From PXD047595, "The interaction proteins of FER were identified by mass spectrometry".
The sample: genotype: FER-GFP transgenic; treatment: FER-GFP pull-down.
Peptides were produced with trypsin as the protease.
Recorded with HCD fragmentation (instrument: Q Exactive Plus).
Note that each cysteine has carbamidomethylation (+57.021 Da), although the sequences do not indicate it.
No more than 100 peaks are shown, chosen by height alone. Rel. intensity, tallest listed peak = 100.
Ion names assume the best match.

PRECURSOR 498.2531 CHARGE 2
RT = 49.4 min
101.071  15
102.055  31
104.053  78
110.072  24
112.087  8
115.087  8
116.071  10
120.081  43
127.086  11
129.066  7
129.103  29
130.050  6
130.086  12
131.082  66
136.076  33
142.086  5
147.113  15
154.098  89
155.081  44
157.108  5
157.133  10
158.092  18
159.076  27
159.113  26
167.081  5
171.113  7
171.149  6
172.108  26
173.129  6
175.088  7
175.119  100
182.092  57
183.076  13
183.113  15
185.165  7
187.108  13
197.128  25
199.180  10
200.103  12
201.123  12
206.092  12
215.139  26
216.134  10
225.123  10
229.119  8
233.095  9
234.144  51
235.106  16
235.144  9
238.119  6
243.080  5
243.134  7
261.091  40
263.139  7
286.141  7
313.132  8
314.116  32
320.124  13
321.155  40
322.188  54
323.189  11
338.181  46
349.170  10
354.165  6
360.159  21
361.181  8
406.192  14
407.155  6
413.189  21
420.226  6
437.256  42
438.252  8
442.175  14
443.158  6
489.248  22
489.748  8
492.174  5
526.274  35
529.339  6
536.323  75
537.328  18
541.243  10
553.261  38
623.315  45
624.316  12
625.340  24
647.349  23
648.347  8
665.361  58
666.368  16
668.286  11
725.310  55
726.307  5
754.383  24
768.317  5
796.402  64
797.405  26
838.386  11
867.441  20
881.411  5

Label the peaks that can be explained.
101.07: a1, 102.06: imm(E), 104.05: imm(M), 112.09: imm(R-NH3), 136.08: imm(Y), 157.11: y1-H2O, 158.09: y1-NH3, 172.11: a2, 175.12: y1, 182.09: b2-H2O, 183.08: b2-NH3, 200.10: b2, 313.13: b3-H2O, 314.12: b3-NH3, 321.16: y2-NH3, 338.18: y2, 360.16: internal-MEV, 420.23: y3-NH3, 437.26: y3, 442.18: b4-H2O, 443.16: b4-NH3, 489.25: prec-H2O^2, 489.75: prec-H2O^2 isotope, 536.32: y4, 537.33: y4 isotope, 541.24: b5-H2O, 647.35: y5-H2O, 648.35: y5-H2O isotope, 665.36: y5, 666.37: y5 isotope, 796.40: y6, 797.41: y6 isotope, 867.44: y7

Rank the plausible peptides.
QAMEVVYR [secure]

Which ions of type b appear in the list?
b2.

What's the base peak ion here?
The ion y1 gives the peak at m/z 175.119; it corresponds to the last residue (R), charge 1+.